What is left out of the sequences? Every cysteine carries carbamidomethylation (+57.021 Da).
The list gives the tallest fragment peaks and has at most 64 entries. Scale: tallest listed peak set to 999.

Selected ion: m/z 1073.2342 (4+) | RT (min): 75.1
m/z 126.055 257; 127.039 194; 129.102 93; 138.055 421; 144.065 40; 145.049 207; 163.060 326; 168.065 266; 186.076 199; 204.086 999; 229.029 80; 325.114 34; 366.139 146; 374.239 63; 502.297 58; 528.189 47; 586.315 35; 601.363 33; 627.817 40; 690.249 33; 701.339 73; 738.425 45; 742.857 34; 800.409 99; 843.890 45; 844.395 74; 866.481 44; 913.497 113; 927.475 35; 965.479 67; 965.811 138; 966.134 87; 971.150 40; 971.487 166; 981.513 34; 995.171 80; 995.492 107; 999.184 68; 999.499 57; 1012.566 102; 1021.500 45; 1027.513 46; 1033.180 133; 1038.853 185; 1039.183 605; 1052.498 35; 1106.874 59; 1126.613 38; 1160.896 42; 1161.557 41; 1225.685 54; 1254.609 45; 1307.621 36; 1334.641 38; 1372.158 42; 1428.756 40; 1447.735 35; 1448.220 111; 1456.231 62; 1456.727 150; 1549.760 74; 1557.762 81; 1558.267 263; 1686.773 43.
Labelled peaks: 374.239 [y3], 502.297 [y4], 601.363 [y5], 738.425 [y6], 866.481 [y7], 981.513 [y8], 1254.609 [y10], 627.817 [y10++], 742.857 [y12++], 1686.773 [y14], 843.890 [y14++], 586.315 [b5], 701.339 [b6], 800.409 [b7], 913.497 [b8], 1012.566 [b9], 1126.613 [b10], 1225.685 [b11], 138.055 [HexNAc fragment oxonium], 144.065 [HexNAc fragment oxonium], 168.065 [HexNAc-2H2O oxonium], 186.076 [HexNAc-H2O oxonium], 204.086 [HexNAc oxonium], 366.139 [HexHexNAc oxonium], 528.189 [Hex2HexNAc oxonium], 971.150 [Y0+++], 1038.853 [Y1+++], 1456.231 [Y0++], 1557.762 [Y1++], 844.395 [y14++ M+1], 1039.183 [Y1+++ M+1], 1456.727 [Y0++ M+1], 1558.267 [Y1++ M+1]
Peptide candidates:
1. KTENLDVIVN(+1378.48)VSDTESWDQHVQKLN	strong, 90%
Modifications: an N-glycan of composition HexNAc2Hex6 on N10
Monoisotopic mass: 4288.9116 Da
Precursor mass error: -0.9 ppm
Matched intensity: 62%
Residues the ladder does not order: K1-L5, S12-D13, T14-E15, S16-W17, K23-N25

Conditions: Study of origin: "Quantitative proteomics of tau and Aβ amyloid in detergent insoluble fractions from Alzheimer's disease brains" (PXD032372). This sample is of Homo sapiens origin. The sample: material: frontal cortex; clinical group: Alzheimer's disease. The proteins were cleaved with Lys-N. For these measurements the instrument was Orbitrap Eclipse and fragmentation was done by HCD.